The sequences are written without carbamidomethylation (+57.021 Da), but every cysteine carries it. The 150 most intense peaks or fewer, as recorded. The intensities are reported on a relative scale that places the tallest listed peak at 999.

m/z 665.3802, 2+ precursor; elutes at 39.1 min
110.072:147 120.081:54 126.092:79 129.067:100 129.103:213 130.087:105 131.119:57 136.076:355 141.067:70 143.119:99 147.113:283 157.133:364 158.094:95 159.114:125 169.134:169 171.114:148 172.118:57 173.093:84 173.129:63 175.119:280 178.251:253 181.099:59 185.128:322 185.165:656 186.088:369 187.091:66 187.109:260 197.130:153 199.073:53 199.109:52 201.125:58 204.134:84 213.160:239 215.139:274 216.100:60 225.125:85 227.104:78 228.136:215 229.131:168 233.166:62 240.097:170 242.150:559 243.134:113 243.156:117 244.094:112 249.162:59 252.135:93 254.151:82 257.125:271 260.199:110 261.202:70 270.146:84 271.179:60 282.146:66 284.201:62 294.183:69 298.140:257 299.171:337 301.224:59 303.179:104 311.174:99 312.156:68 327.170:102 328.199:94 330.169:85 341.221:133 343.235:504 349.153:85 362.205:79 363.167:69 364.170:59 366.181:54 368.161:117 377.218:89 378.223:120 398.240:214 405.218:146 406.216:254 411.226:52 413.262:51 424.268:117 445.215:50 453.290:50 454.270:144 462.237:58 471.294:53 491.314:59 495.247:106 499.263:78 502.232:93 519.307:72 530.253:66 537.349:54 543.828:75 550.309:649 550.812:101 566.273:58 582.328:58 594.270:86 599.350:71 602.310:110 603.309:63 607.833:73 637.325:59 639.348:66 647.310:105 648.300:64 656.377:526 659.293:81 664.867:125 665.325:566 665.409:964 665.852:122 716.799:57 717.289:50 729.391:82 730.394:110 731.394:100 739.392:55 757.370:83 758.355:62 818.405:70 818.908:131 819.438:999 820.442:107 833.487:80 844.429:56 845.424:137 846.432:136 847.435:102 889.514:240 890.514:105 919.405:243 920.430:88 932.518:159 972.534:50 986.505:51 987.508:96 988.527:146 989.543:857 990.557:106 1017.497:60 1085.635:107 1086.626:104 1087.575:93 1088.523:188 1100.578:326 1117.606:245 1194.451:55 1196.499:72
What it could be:
1. VIQGIYGQQPVK (confidence 99%)
Formula: C61H100N16O17; Precursor mass error: +0.5 ppm; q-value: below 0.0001; Protein match: Uncharacterized protein (Moth_1076, Q2RJJ9); Location: 82-93
Peak identities: y1-H2O at 129.103, y1-NH3 at 130.087, imm(Y) at 136.076, y1 at 147.113, a2 at 185.165, b2 at 213.160, int IQG at 299.171, b3 at 341.221, y3 at 343.235, int YGQ at 349.153, b4 at 398.240, y4-NH3 at 454.270, int QGIY at 462.237, y4 at 471.294, y5-NH3 at 582.328, y5 at 599.350, y6-NH3 at 639.348, y6 at 656.377, y7 at 819.438, y7 13C at 820.442, y8 at 932.518, y9-NH3 at 972.534, y9 at 989.543, y10-NH3 at 1100.578, y10 at 1117.606

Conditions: Species sampled: Moorella thermoacetica ATCC 39073. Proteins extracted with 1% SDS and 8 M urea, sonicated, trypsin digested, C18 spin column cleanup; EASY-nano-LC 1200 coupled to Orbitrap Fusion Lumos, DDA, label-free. Enzyme used for proteolysis: trypsin. Recorded with HCD fragmentation (instrument: Orbitrap Fusion Lumos).